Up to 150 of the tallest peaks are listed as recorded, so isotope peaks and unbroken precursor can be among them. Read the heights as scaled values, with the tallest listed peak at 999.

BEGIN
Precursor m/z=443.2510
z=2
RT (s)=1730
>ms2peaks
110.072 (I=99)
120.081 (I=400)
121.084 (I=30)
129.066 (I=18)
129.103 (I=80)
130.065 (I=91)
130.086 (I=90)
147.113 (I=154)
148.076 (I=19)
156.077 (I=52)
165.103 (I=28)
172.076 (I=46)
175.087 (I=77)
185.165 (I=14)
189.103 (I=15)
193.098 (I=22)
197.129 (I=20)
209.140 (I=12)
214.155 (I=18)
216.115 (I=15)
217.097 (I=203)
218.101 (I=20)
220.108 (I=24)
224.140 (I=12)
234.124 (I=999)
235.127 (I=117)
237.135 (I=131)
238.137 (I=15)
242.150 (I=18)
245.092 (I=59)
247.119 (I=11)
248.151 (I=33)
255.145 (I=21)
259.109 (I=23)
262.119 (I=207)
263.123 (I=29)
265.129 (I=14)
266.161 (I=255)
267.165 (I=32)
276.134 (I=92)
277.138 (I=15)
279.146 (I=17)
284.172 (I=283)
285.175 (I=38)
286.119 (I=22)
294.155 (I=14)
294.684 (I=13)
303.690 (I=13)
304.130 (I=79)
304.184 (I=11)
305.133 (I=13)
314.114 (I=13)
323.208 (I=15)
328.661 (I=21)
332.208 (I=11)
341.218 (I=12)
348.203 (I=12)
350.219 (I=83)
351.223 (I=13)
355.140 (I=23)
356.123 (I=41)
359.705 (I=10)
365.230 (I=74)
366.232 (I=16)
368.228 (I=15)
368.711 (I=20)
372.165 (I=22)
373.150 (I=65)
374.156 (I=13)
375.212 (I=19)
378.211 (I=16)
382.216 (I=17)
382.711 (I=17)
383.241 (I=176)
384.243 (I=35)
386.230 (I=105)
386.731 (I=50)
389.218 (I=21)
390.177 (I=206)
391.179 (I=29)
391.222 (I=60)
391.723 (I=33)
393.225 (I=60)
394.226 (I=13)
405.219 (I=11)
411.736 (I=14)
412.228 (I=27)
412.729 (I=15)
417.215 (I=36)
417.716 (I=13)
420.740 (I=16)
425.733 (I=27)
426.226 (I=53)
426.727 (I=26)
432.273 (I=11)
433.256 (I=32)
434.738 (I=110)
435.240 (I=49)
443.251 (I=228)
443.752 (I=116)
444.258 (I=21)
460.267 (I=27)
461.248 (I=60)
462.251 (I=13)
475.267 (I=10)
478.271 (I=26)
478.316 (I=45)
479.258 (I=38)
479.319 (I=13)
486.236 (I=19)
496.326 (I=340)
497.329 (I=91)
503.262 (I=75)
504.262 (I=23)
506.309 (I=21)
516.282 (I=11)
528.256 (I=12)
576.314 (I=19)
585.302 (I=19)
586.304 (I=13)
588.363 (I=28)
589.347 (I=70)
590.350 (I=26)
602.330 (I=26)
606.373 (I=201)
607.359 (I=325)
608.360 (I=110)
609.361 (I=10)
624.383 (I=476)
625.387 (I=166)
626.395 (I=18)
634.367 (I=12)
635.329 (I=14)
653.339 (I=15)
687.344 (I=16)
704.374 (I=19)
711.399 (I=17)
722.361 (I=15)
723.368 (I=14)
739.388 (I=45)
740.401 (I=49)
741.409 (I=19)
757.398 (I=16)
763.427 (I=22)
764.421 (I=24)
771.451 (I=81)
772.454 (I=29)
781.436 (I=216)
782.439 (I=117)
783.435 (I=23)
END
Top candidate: NFQIVHK
Certainty: almost certain
Runners-up: -
Modified residues: none | Mass error: +0.7 ppm | Explained intensity: 71% | From protein: Tubby-related protein 3 (TULP3, O75386) | Precursor neutral mass: 884.487 Da | Order not fixed by the main ion series: none
Assigned peaks: 147.113 (y_1), 284.172 (y_2), 383.241 (y_3), 496.326 (y_4), 624.383 (y_5), 771.451 (y_6), 386.230 (y_6^2), 262.119 (b_2), 390.177 (b_3), 503.262 (b_4), 602.330 (b_5), 739.388 (b_6), 129.103 (y_1-H2O), 130.086 (y_1-NH3), 266.161 (y_2-H2O), 365.230 (y_3-H2O), 478.316 (y_4-H2O), 607.359 (y_5-NH3), 304.184 (y_5-NH3^2), 245.092 (b_2-NH3), 372.165 (b_3-H2O), 373.150 (b_3-NH3), 486.236 (b_4-NH3), 585.302 (b_5-NH3), 722.361 (b_6-NH3), 234.124 (a_2), 475.267 (a_4), 711.399 (a_6), 434.738 (prec-NH3^2), 443.251 (prec^2), 209.140 (int(VH-CO)), 214.155 (int(QI-CO)), 237.135 (int(VH)), 242.150 (int(QI)), 276.134 (int(FQ)), 341.218 (int(QIV)), 350.219 (int(IVH)), 389.218 (int(FQI)), 110.072 (immonium H), 120.081 (immonium F), 121.084 (immonium F+i), 235.127 (a_2+i), 238.137 (int(VH)+i), 263.123 (b_2+i), 267.165 (y_2-H2O+i), 277.138 (int(FQ)+i), 285.175 (y_2+i), 351.223 (int(IVH)+i), 366.232 (y_3-H2O+i), 374.156 (b_3-NH3+i), 384.243 (y_3+i), 386.731 (y_6^2+i), 391.179 (b_3+i), 435.240 (prec-NH3^2+i), 443.752 (prec^2+i), 444.258 (prec^2+2i), 479.319 (y_4-H2O+i), 497.329 (y_4+i), 504.262 (b_4+i), 586.304 (b_5-NH3+i), 608.360 (y_5-NH3+i), 609.361 (y_5-NH3+2i), 625.387 (y_5+i), 626.395 (y_5+2i), 723.368 (b_6-NH3+i), 772.454 (y_6+i)

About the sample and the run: Sample origin: Homo sapiens. Digestion was done with trypsin. Fragmentation | HCD.